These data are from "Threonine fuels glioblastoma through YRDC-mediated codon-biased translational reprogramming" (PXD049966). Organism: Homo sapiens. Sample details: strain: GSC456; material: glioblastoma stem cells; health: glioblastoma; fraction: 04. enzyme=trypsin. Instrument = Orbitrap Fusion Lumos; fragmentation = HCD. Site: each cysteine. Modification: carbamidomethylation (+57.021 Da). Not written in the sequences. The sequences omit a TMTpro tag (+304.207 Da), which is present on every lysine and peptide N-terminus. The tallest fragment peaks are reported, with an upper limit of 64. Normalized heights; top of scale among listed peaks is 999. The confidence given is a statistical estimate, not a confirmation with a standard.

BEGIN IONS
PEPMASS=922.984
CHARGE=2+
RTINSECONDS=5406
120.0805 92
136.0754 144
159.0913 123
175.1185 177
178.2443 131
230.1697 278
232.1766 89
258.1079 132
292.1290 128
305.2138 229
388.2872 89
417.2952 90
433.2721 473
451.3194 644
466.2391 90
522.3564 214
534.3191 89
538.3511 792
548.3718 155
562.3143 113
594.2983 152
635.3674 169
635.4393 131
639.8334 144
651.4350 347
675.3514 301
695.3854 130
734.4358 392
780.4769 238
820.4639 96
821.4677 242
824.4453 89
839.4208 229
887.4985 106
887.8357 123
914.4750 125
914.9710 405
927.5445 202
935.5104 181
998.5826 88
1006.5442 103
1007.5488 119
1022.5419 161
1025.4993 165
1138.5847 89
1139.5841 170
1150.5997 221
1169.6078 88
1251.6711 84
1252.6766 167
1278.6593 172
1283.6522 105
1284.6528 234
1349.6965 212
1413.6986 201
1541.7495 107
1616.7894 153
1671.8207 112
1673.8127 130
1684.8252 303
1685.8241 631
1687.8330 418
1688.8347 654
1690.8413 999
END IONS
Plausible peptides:
#1 QENYWLIQYQR (0.99)
Chemical formula: C79[13C]7H126N20[15N]2O23
Monoisotopic mass: 1843.9542 Da
Intensity explained: 20%
Backbone bonds with an ion: 9 of 10
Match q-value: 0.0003
From protein: E3 ubiquitin-protein ligase LRSAM1 (LRSAM1, Q6UWE0)
Residues: 544-554
Taxon: Homo sapiens
Interpreted peaks: imm(Y) at 136.0754, imm(W) at 159.0913, y1 at 175.1185, intact tag at 305.2138, b1 at 433.2721, y3 at 466.2391, a2 at 534.3191, b2 at 562.3143, y4 at 594.2983, y6 at 820.4639, b4 at 839.4208, precursor-NH3++ at 914.4750, y7 at 1006.5442, y7 13C at 1007.5488, b5 at 1025.4993, b6 at 1138.5847, y8 at 1169.6078, b7 at 1251.6711, y9 at 1283.6522
Probably co-isolated: QTTVSNSQQAYQEAFEISK [z=3] - y1 at 451.3194, y2 at 538.3511, b3 at 635.3674, y3 at 651.4350, b4 at 734.4358, y4 at 780.4769, b5 at 821.4677, y5 at 927.5445, b6 at 935.5104, y6 at 998.5826, b7 at 1022.5419, b8 at 1150.5997, b9 at 1278.6593, b10 at 1349.6965